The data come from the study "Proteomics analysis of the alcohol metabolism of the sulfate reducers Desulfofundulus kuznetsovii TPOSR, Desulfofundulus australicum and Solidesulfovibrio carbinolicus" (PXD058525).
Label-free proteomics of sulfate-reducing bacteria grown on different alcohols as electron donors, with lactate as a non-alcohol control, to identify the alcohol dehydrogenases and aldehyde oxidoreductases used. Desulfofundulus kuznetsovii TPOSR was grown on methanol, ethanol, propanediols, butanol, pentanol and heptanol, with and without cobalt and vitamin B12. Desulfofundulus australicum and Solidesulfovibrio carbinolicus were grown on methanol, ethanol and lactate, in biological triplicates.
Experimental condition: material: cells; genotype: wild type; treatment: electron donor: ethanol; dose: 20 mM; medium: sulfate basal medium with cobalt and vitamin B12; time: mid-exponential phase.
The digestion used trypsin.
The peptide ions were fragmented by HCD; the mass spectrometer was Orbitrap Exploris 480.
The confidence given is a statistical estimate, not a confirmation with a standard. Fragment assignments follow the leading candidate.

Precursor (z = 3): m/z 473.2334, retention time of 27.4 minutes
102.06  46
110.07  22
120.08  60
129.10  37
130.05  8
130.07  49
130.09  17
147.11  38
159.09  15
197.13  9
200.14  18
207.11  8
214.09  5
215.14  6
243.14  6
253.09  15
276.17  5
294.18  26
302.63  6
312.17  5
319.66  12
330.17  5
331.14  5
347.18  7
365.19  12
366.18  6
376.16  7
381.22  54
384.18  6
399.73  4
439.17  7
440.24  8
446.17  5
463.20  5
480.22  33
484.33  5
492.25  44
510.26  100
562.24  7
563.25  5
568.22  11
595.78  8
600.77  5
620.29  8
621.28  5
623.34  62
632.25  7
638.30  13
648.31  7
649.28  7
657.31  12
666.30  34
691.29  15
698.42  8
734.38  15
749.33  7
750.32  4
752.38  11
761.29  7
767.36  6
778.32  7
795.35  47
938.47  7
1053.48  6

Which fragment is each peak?
y1 +K (147.11), y2 +F (294.18), y3 +S (381.22), y4 +E (510.26), y5 +I (623.34), y6 +E (752.38), y7 +W (938.47), y9++ +HD (595.78), b3 +NIH (365.19), b4 +D (480.22), b5 +W (666.30), b6 +E (795.35), y1-H2O (129.10), y1-NH3 (130.09), y2-H2O (276.17), y4-H2O (492.25), y6-H2O (734.38), b3-H2O (347.18), b4-NH3 (463.20), b5-NH3 (649.28), b6-NH3 (778.32), a2 (200.14), a5 (638.30), a6 (767.36), internal EI-CO (215.14), internal EI (243.14), internal HD (253.09), internal IES (330.17), internal HDWE (568.22), immonium E (102.06), immonium H (110.07), immonium F (120.08), immonium W (159.09)

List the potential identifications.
{"NIHDWEIESFK": "99%"}

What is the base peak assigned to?
The peak at m/z 510.26 is the ion y4, which here means the last 4 residues (ESFK), charge 1+.

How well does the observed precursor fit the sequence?
Using the theoretical m/z of 473.2297, one obtains an error of +7.7 ppm.

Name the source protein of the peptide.
Phosphoenolpyruvate synthase (C3Y92_12885, A0A4P6HLI7, Solidesulfovibrio carbinolicus), residues 900 to 910.

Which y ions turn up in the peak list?
y1, y2, y3, y4, y5, y6, y7 and y9.